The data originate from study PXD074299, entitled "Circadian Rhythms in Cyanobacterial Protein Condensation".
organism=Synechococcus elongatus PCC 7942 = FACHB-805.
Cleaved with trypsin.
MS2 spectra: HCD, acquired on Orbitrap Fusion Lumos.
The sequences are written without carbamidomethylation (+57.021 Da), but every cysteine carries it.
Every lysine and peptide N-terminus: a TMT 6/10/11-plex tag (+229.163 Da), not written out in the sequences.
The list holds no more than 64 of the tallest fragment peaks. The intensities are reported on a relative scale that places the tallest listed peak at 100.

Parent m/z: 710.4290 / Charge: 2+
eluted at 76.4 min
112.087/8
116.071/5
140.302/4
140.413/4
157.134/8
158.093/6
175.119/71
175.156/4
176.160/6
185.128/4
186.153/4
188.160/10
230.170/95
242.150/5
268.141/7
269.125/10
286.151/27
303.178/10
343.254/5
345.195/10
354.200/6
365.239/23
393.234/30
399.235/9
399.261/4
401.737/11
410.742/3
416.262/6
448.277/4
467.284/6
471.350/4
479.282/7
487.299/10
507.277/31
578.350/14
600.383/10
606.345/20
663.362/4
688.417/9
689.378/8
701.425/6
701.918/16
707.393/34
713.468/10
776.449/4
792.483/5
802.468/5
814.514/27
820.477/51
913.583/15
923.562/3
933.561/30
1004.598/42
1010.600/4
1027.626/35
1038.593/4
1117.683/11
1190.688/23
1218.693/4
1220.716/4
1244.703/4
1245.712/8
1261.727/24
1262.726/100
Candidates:
  YNVTLLAIQR | very strong
Monoisotopic mass: 1418.8448 Da
Precursor error: -1.0 ppm
Backbone bonds with an ion: 9 of 9
Protein match: TrkA family potassium uptake protein (Synpcc7942_1081, Q31PA8)
Taxon: Synechococcus elongatus
Measured neutral mass: 1418.843 Da
Matched peaks: 175.119 = y1, 303.178 = y2, 416.262 = y3, 487.299 = y4, 600.383 = y5, 713.468 = y6, 814.514 = y7, 913.583 = y8, 1027.626 = y9, 393.234 = b1, 507.277 = b2, 606.345 = b3, 707.393 = b4, 820.477 = b5, 933.561 = b6, 1004.598 = b7, 1117.683 = b8, 158.093 = y1-NH3, 286.151 = y2-NH3, 399.235 = y3-NH3, 1010.600 = y9-NH3, 689.378 = b4-H2O, 802.468 = b5-H2O, 365.239 = a1, 479.282 = a2, 578.350 = a3, 792.483 = a5, 701.425 = parent-H2O++, 701.918 = parent-NH3++, 157.134 = internal LA-CO, 185.128 = internal LA, 242.150 = internal IQ, 399.261 = internal TLLA, 112.087 = imm(R-NH3), 230.170 = tag ion